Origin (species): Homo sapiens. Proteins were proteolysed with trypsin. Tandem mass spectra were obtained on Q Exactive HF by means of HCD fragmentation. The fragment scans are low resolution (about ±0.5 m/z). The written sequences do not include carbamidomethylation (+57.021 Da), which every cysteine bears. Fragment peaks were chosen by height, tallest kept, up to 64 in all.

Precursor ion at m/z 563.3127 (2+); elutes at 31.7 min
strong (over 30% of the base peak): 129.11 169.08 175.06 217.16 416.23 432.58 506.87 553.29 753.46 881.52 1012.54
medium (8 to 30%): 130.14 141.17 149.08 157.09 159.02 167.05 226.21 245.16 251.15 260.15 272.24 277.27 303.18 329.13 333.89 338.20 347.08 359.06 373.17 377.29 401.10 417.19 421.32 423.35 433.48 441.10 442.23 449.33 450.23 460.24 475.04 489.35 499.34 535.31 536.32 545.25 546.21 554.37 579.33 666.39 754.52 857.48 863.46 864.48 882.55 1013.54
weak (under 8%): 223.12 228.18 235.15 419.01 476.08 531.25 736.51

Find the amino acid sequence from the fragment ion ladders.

Precursor m/z 563.3127, charge 2+, neutral mass 1124.611 Da.

In the y series, reading runs from the C-terminus and begins at water plus a proton (19.018):
y1 175.06: +156.04 = R
y2 303.18: +128.12 = K/Q
y3 416.23: +113.05 = L/I
y4 553.29: +137.06 = H
y5 666.39: +113.10 = L/I
y6 753.46: +87.07 = S
y7 881.52: +128.06 = K/Q
y8 1012.54: +131.02 = M
Intact peptide (MH+) less the final y ion: 113.08 = L/I

The b ladder begins at 1.007 (a proton) and is read from the N-terminus:
b2 245.16: +244.15 = a gap that could be D + E, or F + P, or L/I + M, or M(+15.99) + P
b3 373.17: +128.01 = K/Q
b4 460.24: +87.07 = S

The peptide comes out as IMQSLHLQR, calculated mass 1124.612 Da. Caveat: nothing in these steps tells L from I or K from Q.

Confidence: 99%
Fragment annotation: 175.06 y1+ | 303.18 y2+ | 416.23 y3+ | 553.29 y4+ | 277.27 y4++ | 666.39 y5+ | 333.89 y5++ | 753.46 y6+ | 377.29 y6++ | 881.52 y7+ | 1012.54 y8+ | 506.87 y8++ | 245.16 b2+ | 373.17 b3+ | 460.24 b4+ | 157.09 y1-H2O+ | 736.51 y6-NH3+ | 863.46 y7-H2O+ | 864.48 y7-NH3+ | 228.18 b2-NH3+ | 217.16 a2+ | 417.19 y3+ isotope | 754.52 y6+ isotope | 882.55 y7+ isotope | 1013.54 y8+ isotope